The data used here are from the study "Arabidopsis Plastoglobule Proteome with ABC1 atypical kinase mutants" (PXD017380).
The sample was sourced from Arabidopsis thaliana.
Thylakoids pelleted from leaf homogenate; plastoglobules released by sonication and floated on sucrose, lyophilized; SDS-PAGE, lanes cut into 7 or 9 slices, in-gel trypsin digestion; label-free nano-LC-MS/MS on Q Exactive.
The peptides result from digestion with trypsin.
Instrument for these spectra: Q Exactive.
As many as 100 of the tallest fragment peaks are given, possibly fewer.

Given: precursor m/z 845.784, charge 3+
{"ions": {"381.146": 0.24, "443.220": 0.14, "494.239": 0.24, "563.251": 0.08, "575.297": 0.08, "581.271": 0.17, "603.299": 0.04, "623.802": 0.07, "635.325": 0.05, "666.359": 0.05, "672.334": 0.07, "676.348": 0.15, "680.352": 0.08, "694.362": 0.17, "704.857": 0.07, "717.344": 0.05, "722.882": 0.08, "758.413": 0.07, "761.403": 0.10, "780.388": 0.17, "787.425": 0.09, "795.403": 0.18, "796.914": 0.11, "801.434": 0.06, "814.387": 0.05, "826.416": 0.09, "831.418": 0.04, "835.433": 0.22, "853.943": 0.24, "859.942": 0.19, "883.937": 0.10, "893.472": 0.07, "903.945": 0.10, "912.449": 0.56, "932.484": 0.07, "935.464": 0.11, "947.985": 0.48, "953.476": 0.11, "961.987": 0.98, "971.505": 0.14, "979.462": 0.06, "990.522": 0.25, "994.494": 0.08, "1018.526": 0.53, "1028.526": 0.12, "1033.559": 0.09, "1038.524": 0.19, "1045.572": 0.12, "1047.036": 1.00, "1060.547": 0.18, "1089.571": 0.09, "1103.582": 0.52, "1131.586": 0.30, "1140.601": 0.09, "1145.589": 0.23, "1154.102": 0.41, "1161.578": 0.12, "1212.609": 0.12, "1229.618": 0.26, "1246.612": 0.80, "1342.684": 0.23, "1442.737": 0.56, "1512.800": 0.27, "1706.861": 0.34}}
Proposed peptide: GGHELSLTTGNAGGRLAC[Propionamide]GVIGLTPL (probable)
Elemental formula: C108H183N33O35S
Share of listed intensity explained: 46%
Bonds covered: 15 of 25
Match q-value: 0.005
Observed mass: 2534.330 Da
Order not fixed by the main ion series: G1-L5, T9-G10, N11-R15, P25-L26
Peak assignments: b5 494.239, b6 581.271, a7 666.359, b7-H2O 676.348, b7 694.362, b15^2+ 704.857, b16^2+ 761.403, b8 795.403, b17^2+ 796.914, b18^2+ 883.937, b19-NH3^2+ 903.945, b19^2+ 912.449, b10-H2O 935.464, b10 953.476, b20^2+ 961.987, b21^2+ 1018.526, b22-NH3^2+ 1038.524, b22^2+ 1047.036, b23^2+ 1103.582, b24-NH3^2+ 1145.589, b24^2+ 1154.102